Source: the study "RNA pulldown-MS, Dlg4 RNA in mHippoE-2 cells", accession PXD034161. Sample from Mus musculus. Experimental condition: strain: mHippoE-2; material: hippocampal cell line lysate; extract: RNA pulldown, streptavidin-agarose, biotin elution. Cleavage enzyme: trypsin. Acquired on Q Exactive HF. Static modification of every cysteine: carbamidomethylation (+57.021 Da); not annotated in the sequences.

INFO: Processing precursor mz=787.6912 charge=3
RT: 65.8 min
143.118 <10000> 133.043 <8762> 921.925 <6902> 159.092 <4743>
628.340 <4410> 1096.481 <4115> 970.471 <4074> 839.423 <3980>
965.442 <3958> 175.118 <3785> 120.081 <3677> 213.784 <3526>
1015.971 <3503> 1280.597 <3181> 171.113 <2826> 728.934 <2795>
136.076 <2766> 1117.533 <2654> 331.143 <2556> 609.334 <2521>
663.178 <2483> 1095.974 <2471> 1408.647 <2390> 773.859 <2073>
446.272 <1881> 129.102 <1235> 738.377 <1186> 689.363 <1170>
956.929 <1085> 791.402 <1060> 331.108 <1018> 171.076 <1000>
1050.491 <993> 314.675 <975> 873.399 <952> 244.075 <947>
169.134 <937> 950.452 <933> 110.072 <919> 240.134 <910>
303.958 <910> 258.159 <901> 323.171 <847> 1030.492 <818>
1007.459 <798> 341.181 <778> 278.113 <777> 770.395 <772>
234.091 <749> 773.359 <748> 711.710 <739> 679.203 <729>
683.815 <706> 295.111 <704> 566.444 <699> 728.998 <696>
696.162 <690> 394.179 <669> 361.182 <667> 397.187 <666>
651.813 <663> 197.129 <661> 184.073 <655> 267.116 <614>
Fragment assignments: y1 +R (175.118), y4 +VAT (446.272), y5 +Y (609.334), y6 +E (738.377), y7 +T (839.423), y8 +M (970.471), y9 +F (1117.533), y10 +Y (1280.597), y11 +Q (1408.647), y12 2+ +H (773.359), y14 2+ +AE (873.399), y15 2+ +P (921.925), y16 2+ +S (965.442), y17 2+ +T (1015.971), y18 2+ +C (1095.974), b2 +GL (171.113), b3 +C (331.143), y6-NH3 2+ (361.182), y16-NH3 2+ (956.929), y17-NH3 2+ (1007.459), a2 (143.118), imm(H) (110.072), imm(F) (120.081), imm(C(cam)) (133.043), imm(Y) (136.076), y18 2+ 13C (1096.481)
Top candidate: GLCTSPAEHQYFMTEYVATR [0.99]
Modifications: only the fixed ones
Monoisotopic mass: 2360.0566 Da
Cleavages seen: 15 of 19
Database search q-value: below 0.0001
Taxon: Mus musculus
Neutral mass: 2360.052 Da